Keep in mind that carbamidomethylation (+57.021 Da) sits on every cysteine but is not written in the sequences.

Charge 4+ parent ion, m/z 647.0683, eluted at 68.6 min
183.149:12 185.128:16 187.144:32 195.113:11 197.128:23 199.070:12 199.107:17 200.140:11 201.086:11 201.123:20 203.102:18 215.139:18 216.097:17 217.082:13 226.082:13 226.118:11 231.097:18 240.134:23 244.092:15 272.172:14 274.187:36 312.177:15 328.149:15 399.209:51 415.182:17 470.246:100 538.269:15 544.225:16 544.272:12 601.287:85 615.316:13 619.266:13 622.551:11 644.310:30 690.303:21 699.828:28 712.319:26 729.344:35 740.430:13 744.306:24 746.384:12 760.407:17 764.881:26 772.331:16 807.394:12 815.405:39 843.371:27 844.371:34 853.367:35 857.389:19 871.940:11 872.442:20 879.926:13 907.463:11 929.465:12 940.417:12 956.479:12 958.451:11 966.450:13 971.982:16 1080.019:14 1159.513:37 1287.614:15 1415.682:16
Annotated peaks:
* 312.18 = y2
* 399.21 = y3
* 470.25 = y4
* 601.29 = y5
* 729.34 = y6
* 844.37 = y7
* 1159.51 = y10
* 1287.61 = y11
* 644.31 = y11^2+
* 764.88 = y13^2+
* 815.41 = y14^2+
* 871.94 = y15^2+
* 907.46 = y16^2+
* 971.98 = y17^2+
* 1080.02 = y19^2+
* 197.13 = b2
* 772.33 = b7
* 843.37 = b8
* 712.32 = y6-NH3
* 699.83 = y12-NH3^2+
* 185.13 = internal-AL
* 187.14 = internal-LT-CO
* 199.07 = internal-ES-H2O
* 199.11 = internal-PT
* 201.09 = internal-EA
* 203.10 = internal-TE-CO
* 215.14 = internal-LT
* 216.10 = internal-DQ-CO
* 217.08 = internal-ES
* 231.10 = internal-TE
* 244.09 = internal-DQ
* 328.15 = internal-PTE
* 415.18 = internal-PTES
* 544.23 = internal-PTESE
* 872.44 = y15^2+ 13C
Likeliest peptide: VPTESEEALTLQKSDLDQMASHR
Chance of being right: 99%
PTMs: none
Theoretical neutral mass: 2584.2439 Da
Cleavages seen: 15 of 22
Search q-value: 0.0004
Stretches of unproven order: V1-P2, T3-E4, S5-E6, L11-Q12, S14-L16, H22-R23

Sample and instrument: Species listed for the study: Homo sapiens and Doryteuthis pealeii. Enzyme used for proteolysis: trypsin. MS/MS on Orbitrap Exploris 480, fragmentation by HCD.